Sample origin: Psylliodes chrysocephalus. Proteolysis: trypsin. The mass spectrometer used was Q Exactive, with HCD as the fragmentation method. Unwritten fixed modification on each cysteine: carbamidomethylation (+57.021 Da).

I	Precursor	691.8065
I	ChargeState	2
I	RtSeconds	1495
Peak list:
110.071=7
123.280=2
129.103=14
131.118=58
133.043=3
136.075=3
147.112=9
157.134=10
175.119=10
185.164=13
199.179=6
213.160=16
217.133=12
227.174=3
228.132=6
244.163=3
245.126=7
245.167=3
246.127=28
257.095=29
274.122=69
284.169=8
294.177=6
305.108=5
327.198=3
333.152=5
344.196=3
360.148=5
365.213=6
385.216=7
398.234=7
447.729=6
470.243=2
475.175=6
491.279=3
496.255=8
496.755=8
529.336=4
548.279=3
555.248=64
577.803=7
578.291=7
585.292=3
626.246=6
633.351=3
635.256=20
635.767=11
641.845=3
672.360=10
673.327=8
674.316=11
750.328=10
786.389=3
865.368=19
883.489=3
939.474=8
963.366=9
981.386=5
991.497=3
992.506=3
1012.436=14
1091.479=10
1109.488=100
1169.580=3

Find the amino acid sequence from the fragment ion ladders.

The precursor is at m/z 691.8065, its charge is 2+, and its neutral mass is 1381.598 Da.

y ions read from the C-terminal end; the starting point is water plus a proton (19.018):
y1 147.112: +128.094 = K
y2 284.169: +137.057 = H
y3 385.216: +101.047 = T
y4 548.279: +163.063 = Y
y6 750.328: +202.049 = a gap consistent with D + S
y7 865.368: +115.040 = D
y8 1012.436: +147.068 = F
y9 1109.488: +97.052 = P
Subtract the last y ion from the whole peptide (MH+): 273.12 = a gap consistent with C(+57.02) + L/I, or S + W

These steps get as far as [273.12]PFD[202.049]YTHK, leaving the gaps open.

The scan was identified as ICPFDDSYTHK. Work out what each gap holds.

The gap of 273.12 is IC[+57.0215], calculated 273.115.
The gap of 202.049 is DS, calculated 202.059.
Calculated mass 1381.597 Da; observed 1381.598 Da.

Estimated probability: 99%
Peak identities:
ion	m/z
y1	147.112
y2	284.169
y3	385.216
y4	548.279
y6	750.328
y7	865.368
y8	1012.436
y9	1109.488
y9^2+	555.248
y10^2+	635.256
b2	274.122
y1-H2O	129.103
y9-H2O	1091.479
y10-H2O^2+	626.246
a2	246.127
internal PF-CO	217.133
internal PF	245.126
imm. H	110.071
imm. C(cam)	133.043
imm. Y	136.075